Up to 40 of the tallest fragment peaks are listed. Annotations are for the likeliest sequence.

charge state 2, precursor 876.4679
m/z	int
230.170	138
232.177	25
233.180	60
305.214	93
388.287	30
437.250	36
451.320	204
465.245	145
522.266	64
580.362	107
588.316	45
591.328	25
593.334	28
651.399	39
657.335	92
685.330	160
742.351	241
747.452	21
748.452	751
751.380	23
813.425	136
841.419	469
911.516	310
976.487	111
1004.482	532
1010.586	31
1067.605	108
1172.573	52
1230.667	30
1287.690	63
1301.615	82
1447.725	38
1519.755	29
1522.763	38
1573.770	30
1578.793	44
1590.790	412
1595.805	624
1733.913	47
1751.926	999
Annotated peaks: y1 +K[TMTpro] = 451.320 | y2 +E = 580.362 | y3 +A = 651.399 | y4 +P = 748.452 | y5 +Y = 911.516 | y6 +V = 1010.586 | y7 +G = 1067.605 | y8 +Y = 1230.667 | y9 +G = 1287.690 | b1 +[TMTpro]-C[Carbamidomethyl] = 465.245 | b2 +G = 522.266 | b3 +Y = 685.330 | b4 +G = 742.351 | b5 +V = 841.419 | b6 +Y = 1004.482 | b8 +PA = 1172.573 | b9 +E = 1301.615 | a1 = 437.250 | a3 = 657.335 | a5 = 813.425 | a6 = 976.487 | precursor = 1751.926 | cleaved tag = 305.214
Top hit: [TMTpro]-C[Carbamidomethyl]GYGVYPAEK[TMTpro]
Estimated confidence: 0.99
Next best: none in contention
Modified residues: a TMTpro tag on the N-terminus, carbamidomethylation on C1 and a TMTpro tag on K10
Formula: C67[13C]14H124N14[15N]4O22S
Theoretical neutral mass: 1750.9209 Da
Precursor error: +0.2 ppm
Bonds covered: 9 of 9
From protein: Nebulin-related-anchoring protein-like (LOC103055167, A0A9F2RCD1)
Protein positions: 9-18
Stretches of unproven order: none

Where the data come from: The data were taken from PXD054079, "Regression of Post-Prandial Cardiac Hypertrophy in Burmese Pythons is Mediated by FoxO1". Sampled organism(s): Python bivittatus. Recorded for this sample: material: heart ventricle tissue; mixed: pooled feeding timepoints (TMT multiplex). Enzyme: trypsin. Acquired on Q Exactive HF-X. Where isotope peaks gave a fragment's charge, it was converted to its singly charged m/z.